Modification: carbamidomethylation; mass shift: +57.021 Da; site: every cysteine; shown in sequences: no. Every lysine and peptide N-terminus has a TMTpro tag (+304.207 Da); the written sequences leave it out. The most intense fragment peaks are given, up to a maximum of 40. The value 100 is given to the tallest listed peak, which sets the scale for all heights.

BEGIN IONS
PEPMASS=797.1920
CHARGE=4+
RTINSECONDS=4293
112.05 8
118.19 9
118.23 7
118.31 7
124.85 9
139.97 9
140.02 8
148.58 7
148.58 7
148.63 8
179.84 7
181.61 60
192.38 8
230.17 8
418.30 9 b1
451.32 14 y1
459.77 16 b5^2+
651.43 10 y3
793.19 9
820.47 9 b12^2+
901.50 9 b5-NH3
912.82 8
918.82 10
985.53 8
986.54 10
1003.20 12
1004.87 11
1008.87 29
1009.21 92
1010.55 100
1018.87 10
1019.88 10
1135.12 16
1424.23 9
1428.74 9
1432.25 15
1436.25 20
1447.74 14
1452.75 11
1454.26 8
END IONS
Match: LSQERPGVLLNQFPCENLLTVK plus a sodium ion in place of a proton (+21.982 Da), site not determined, uncertain
Measured neutral mass: 3184.739 Da

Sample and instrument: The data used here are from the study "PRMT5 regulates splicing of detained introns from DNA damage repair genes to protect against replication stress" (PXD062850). This sample is of Homo sapiens origin. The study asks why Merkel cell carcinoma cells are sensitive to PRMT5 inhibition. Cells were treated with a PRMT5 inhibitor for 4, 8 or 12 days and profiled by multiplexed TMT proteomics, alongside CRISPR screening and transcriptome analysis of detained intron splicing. Recorded for this sample: material: Merkel cell carcinoma cells. Digested with trypsin. For these measurements the instrument was Orbitrap Eclipse and fragmentation was done by HCD.